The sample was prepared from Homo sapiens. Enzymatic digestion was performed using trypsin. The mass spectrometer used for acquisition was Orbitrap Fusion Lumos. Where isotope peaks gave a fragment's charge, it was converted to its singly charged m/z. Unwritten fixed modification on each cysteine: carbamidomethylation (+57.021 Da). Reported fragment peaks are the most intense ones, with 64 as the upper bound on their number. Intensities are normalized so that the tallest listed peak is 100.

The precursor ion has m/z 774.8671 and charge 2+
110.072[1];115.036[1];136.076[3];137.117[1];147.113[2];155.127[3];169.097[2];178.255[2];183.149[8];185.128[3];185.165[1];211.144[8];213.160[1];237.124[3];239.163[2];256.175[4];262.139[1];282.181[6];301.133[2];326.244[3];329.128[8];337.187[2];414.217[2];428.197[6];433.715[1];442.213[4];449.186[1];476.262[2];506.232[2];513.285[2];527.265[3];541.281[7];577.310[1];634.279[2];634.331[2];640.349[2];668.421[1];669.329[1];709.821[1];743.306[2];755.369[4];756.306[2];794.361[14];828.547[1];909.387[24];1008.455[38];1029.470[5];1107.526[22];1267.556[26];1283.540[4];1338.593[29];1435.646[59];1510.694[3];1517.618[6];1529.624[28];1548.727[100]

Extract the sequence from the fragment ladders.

A neutral mass of 1547.720 Da follows from the precursor at m/z 774.8671 with charge 2+.

Starting from water plus a proton (19.018), the y series reads from the C-terminus:
y1 155.127: +136.109 = K(+8.01)
y2 256.175: +101.048 = T
y4 476.262: +220.087 = tentatively G + Y, order unknown
y5 577.310: +101.048 = T
y6 634.331: +57.021 = G
y7 794.361: +160.030 = C(+57.02)
y8 909.387: +115.026 = D
y9 1008.455: +99.068 = V
y10 1107.526: +99.071 = V
y11 1267.556: +160.030 = C(+57.02)
y12 1338.593: +71.037 = A
y13 1435.646: +97.053 = P
Going from the last y ion to the whole peptide (MH+): 113.08 = L/I

The b series goes from the N-terminus, and its starting value is a proton (1.007):
b2 211.144: +210.137 = tentatively L/I + P, order unknown
b3 282.181: +71.037 = A
b4 442.213: +160.032 = C(+57.02)
b5 541.281: +99.068 = V
b6 640.349: +99.068 = V

From these steps alone: LPACVVDCGT[gap 220.087]TK[Label:13C(6)15N(2)]. Leu and Ile weigh the same, so both are written L.

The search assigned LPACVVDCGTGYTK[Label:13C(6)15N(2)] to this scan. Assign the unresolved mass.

220.087: GY, 220.085 by calculation
The peptide's calculated mass is 1547.720 Da.

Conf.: confident
Identified fragments: 155.127 is y1 +K[Label:13C(6)15N(2)] | 256.175 is y2 +T | 476.262 is y4 +GY | 577.310 is y5 +T | 634.331 is y6 +G | 794.361 is y7 +C | 909.387 is y8 +D | 1008.455 is y9 +V | 1107.526 is y10 +V | 1267.556 is y11 +C | 634.279 is y11^2 | 1338.593 is y12 +A | 1435.646 is y13 +P | 211.144 is b2 +LP | 282.181 is b3 +A | 442.213 is b4 +C | 541.281 is b5 +V | 640.349 is b6 +V | 137.117 is y1-H2O | 183.149 is a2 | 414.217 is a4 | 513.285 is a5 | 1548.727 is prec | 169.097 is internal PA | 329.128 is internal PAC | 428.197 is internal PACV | 527.265 is internal PACVV | 136.076 is imm(Y)